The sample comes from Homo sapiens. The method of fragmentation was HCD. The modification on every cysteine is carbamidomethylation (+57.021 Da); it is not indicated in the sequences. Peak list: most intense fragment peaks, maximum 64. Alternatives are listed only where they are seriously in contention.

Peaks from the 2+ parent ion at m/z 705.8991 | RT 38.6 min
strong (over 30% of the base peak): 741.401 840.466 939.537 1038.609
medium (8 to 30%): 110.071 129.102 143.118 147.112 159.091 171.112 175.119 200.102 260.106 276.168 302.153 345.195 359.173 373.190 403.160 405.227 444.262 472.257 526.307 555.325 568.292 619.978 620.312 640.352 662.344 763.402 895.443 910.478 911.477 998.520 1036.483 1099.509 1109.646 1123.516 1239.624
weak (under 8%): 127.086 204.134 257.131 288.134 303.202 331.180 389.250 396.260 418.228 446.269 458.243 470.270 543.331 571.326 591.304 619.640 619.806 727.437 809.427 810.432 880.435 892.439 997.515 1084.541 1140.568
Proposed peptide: LGMAVVVTNHITR
Confidence: 99%
Formula: C61H107N19O17S
Calculated mass: 1409.7813 Da
Bond coverage: 11 of 12
Protein match: DNA repair protein RAD51 homolog 4 (RAD51D, O75771)
Matched peaks: y1 175.119, y2 276.168, y3 389.250, y4 526.307, y5 640.352, y6 741.401, y7 840.466, y8 939.537, y8++ 470.270, y9 1038.609, y10 1109.646, y10++ 555.325, b2 171.112, b3 302.153, b4 373.190, b5 472.257, b6 571.326, a2 143.118, a4 345.195, a5 444.262, a6 543.331, internal GMA 260.106, internal GMAV 359.173, H immonium 110.071